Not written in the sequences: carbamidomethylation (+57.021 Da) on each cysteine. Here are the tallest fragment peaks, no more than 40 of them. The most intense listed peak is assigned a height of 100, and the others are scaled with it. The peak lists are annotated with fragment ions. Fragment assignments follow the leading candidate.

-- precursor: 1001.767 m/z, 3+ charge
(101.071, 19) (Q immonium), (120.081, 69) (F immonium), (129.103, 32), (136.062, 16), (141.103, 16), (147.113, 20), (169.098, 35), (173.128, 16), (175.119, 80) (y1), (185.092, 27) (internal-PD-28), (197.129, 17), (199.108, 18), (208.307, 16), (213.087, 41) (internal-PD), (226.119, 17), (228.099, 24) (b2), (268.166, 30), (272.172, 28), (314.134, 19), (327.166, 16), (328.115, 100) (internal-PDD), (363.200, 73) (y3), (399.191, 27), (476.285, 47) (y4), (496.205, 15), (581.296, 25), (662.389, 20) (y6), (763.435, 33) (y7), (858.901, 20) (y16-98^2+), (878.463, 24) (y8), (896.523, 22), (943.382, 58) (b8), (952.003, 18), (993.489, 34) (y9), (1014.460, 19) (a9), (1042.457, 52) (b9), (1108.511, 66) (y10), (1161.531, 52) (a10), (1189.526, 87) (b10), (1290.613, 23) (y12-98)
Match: [Acetyl]-ANSDQNRDVFPDDVS[Phospho]IDDDTSVISTR
Estimated confidence: 0.99
Alternatives: none
Monoisotopic mass: 3002.2778 Da
Explained intensity: 71%
Organism: Neurospora crassa
Neutral mass: 3002.279 Da

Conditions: The sample comes from Neurospora crassa. The enzyme used for digestion was trypsin. The experiment used Q Exactive as its mass spectrometer.